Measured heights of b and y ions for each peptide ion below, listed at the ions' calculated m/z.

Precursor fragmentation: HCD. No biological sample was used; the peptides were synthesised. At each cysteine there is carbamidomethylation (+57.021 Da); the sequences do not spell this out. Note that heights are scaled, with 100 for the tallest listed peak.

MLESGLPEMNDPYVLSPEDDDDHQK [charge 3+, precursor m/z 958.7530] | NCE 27
147.113 3 y1
245.132 22 b2
275.171 2 y2
374.174 12 b3
412.230 7 y3
461.206 3 b4
518.228 19 b5
527.257 5 y4
549.720 22 y9^2
593.236 14 y10^2
631.312 27 b6
642.284 3 y5
649.778 3 y11^2
757.311 7 y6
829.371 10 y14^2
857.407 2 b8
943.906 3 y16^2
1001.381 3 y8
1009.426 6 y17^2
1098.433 50 y9
1122.474 100 y19^2
1179.016 6 y20^2
1185.465 40 y10
1207.526 6 y21^2
1217.518 6 b11
1251.042 9 y22^2
1298.550 27 y11
1300.544 3 b23^2
1315.564 9 y23^2
1397.618 5 y12
1477.634 3 b13
1560.681 2 y13
1657.734 20 y14

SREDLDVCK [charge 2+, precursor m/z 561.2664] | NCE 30
147.113 25 y1
244.140 2 b2
307.143 48 y2
358.664 3 b6^2
406.212 26 y3
408.198 1 b7^2
488.210 17 b4
521.239 4 y4
601.294 5 b5
634.323 9 y5
716.321 100 b6
749.350 2 y6
815.389 55 b7
878.392 4 y7
975.420 24 b8

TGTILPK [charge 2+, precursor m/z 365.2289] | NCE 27
147.113 11 y1
159.076 24 b2
235.670 2 y4^2
244.166 100 y2
260.124 7 b3
286.194 2 y5^2
357.250 34 y3
373.208 2 b4
470.334 14 y4
571.381 21 y5
628.403 33 y6

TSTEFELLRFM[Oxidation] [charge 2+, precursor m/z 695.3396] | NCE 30
166.053 15 y1
189.087 22 b2
313.122 24 y2
419.177 17 b4
469.223 56 y3
486.255 9 y7^2
582.307 54 y4
695.391 100 y5
808.372 7 b7
824.433 76 y6
971.502 94 y7
1077.557 15 b9
1100.544 30 y8
1201.592 15 y9

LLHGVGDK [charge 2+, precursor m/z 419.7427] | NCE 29
147.113 13 y1
227.175 6 b2
262.140 1 y2
306.659 100 y6^2
319.161 8 y3
363.201 22 y7^2
364.234 12 b3
418.230 8 y4
421.256 1 b4
475.251 38 y5
520.324 1 b5
612.310 54 y6
692.373 5 b7
725.394 8 y7

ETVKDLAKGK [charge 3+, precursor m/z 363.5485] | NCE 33
147.113 18 y1
166.618 3 y3^2
202.137 7 y4^2
204.134 100 y2
231.098 4 b2
258.679 12 y5^2
316.192 4 y6^2
332.229 57 y3
380.240 28 y7^2
403.266 74 y4
429.774 6 y8^2
471.766 5 b9^2
480.298 2 y9^2
516.350 18 y5
573.288 3 b5
631.377 44 y6
759.472 13 y7

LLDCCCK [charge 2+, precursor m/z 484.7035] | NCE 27
227.175 13 b2
307.143 4 y2
342.202 2 b3
371.619 1 y5^2
428.162 6 y6^2
467.174 6 y3
627.205 16 y4
742.232 100 y5
855.316 28 y6

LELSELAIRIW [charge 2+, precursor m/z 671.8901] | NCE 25
205.097 20 y1
243.134 100 b2
318.181 23 y2
356.218 25 b3
443.250 14 b4
474.282 52 y3
513.303 33 b9^2
550.827 12 y9^2
569.845 4 b10^2
572.293 19 b5
587.366 45 y4
615.348 2 y10^2
658.404 76 y5
685.377 11 b6
756.414 14 b7
771.488 57 y6
869.498 6 b8
900.530 34 y7
987.562 75 y8
1025.599 27 b9
1100.646 64 y9
1138.683 21 b10
1229.689 6 y10